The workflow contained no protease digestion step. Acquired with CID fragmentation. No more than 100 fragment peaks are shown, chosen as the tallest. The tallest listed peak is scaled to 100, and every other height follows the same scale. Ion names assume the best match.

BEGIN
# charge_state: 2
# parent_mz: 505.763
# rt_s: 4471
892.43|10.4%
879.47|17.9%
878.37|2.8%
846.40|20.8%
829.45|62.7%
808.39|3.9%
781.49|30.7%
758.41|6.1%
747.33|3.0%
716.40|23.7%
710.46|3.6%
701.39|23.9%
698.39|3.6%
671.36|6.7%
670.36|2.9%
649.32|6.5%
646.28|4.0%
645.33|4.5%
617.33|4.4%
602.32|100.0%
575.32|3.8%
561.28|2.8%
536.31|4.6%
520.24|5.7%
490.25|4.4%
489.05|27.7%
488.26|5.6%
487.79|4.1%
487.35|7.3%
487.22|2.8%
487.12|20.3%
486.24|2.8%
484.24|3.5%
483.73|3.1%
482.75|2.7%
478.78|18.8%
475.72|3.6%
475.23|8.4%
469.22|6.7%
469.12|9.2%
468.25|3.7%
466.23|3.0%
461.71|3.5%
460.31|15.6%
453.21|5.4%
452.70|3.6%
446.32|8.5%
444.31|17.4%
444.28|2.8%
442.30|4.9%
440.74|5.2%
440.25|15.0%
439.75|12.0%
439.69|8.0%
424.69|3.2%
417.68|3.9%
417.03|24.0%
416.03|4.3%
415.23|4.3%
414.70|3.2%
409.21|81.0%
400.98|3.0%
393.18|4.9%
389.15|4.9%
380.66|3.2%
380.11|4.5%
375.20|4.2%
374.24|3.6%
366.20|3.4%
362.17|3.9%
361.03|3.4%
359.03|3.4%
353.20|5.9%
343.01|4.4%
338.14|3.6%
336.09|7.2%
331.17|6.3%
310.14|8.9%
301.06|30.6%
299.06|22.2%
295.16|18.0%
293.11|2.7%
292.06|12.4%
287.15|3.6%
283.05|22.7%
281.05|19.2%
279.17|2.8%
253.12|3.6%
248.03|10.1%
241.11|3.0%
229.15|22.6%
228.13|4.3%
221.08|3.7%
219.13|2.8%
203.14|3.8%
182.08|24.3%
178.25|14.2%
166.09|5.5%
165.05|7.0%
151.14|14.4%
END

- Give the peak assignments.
  182.08  y(1)
253.12  y(2)
310.14  y(3)
409.21  y(4)
602.32  b(5)
701.39  b(6)
758.41  b(7)
829.45  b(8)
228.13  internal VGA

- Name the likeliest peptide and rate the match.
  YPDLIVGAY, firm, 98%